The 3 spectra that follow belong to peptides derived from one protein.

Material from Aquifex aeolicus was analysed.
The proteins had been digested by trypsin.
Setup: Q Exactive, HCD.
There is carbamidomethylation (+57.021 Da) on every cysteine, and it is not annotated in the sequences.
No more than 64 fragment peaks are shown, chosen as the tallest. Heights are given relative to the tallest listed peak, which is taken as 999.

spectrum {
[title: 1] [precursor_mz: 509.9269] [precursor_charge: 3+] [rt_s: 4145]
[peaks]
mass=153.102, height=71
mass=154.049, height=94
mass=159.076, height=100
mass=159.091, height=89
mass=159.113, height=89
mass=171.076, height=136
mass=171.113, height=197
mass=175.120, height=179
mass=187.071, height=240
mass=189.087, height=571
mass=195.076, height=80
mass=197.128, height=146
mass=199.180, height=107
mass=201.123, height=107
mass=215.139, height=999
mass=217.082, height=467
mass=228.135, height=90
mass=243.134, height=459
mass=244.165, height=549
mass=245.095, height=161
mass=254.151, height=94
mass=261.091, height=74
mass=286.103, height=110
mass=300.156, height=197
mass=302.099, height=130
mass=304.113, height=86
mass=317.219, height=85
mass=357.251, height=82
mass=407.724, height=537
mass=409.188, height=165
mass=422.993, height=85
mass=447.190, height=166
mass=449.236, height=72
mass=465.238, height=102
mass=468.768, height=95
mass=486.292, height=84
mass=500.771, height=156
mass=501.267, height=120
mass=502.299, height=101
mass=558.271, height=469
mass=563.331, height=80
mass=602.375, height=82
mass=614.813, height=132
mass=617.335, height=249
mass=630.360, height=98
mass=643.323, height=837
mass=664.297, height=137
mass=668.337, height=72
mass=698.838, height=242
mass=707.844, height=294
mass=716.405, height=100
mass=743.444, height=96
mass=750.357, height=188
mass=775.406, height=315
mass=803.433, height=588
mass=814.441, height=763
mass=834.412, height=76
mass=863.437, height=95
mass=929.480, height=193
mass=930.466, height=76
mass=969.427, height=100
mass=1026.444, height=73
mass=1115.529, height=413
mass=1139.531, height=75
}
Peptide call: LEGIGEDPDREGLK - 0.99
Peak identities: EG-CO internal 159.08 | y3++ 159.11 | GI internal 171.11 | EG internal 187.07 | a2+ 215.14 | GIG internal 228.14 | b2+ 243.13 | b3+ 300.16 | GED internal 302.10 | y3+ 317.22 | y7++ 407.72 | y8++ 465.24 | y10++ 558.27 | y11++ 614.81 | y12++ 643.32 | PDREGL internal 668.34 | y13-H2O++ 698.84 | y13++ 707.84 | y7+ 814.44 | y10+ 1115.53

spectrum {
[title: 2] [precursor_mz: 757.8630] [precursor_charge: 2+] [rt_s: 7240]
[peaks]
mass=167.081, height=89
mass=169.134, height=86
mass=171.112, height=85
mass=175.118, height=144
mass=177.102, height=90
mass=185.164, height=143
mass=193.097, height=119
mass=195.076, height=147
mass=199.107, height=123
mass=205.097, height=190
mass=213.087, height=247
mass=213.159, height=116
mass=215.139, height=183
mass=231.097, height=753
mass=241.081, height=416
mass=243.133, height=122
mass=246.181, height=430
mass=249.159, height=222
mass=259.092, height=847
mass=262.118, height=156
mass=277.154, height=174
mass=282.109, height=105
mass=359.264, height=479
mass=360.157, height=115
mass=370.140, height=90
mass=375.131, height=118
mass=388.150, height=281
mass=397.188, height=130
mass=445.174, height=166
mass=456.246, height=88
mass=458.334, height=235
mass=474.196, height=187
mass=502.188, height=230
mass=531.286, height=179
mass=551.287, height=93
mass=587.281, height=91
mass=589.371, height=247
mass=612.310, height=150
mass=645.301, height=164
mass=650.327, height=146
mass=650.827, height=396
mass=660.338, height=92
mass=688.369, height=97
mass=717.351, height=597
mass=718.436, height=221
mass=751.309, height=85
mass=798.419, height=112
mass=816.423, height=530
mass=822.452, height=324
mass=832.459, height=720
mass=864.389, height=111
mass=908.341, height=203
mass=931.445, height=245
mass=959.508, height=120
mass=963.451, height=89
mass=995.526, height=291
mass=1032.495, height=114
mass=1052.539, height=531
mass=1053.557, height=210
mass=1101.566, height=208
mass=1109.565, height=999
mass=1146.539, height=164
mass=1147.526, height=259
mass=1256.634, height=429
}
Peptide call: EEFGGYNEMVLVK - 0.99
Peak identities: FG-CO internal 177.10 | VL-CO internal 185.16 | FG internal 205.10 | VL internal 213.16 | a2+ 231.10 | b2-H2O+ 241.08 | y2+ 246.18 | b2+ 259.09 | FGG internal 262.12 | y3+ 359.26 | EMV internal 360.16 | NEM internal 375.13 | b3-H2O+ 388.15 | b4-H2O+ 445.17 | y4+ 458.33 | b5-H2O+ 502.19 | y5+ 589.37 | y7+ 832.46 | b8-H2O+ 908.34 | y8+ 995.53 | y9+ 1052.54 | y10+ 1109.57 | y11+ 1256.63

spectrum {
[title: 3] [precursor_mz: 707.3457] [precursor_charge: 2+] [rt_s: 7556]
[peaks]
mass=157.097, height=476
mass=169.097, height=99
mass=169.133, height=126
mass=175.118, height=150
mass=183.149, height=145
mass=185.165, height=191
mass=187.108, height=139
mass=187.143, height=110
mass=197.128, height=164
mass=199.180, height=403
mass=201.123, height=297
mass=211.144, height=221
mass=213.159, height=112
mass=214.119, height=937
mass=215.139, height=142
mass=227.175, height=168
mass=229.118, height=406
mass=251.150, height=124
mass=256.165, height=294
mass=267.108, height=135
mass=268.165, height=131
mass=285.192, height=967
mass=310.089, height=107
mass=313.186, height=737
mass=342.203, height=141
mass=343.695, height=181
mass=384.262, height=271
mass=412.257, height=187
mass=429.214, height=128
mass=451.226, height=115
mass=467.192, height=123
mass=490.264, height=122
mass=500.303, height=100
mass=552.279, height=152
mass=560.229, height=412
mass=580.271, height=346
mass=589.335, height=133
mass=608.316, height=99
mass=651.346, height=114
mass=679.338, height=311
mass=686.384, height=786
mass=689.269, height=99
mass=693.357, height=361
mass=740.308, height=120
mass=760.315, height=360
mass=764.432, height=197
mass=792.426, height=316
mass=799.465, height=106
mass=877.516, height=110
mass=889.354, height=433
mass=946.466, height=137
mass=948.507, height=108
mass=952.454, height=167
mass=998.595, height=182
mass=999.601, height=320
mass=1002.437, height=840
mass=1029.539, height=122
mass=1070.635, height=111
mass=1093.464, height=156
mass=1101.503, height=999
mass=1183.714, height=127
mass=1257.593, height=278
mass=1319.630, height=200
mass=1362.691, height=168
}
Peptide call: GVGVVIEAEHLCM - 0.99
Peak identities: b2+ 157.10 | b3+ 214.12 | VGV internal 256.17 | a4+ 285.19 | y2+ 310.09 | b4+ 313.19 | VIE internal 342.20 | a5+ 384.26 | b5+ 412.26 | AEHL internal 451.23 | y4+ 560.23 | y5+ 689.27 | y6+ 760.32 | y7+ 889.35 | y8+ 1002.44 | y9+ 1101.50 | y11+ 1257.59

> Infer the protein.
GTP cyclohydrolase 1 (folE, O66603).

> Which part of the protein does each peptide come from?
LEGIGEDPDREGLK (16-29), EEFGGYNEMVLVK (54-66), GVGVVIEAEHLCM (134-146).

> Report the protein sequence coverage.
covered=40; length=184 residues; coverage=22%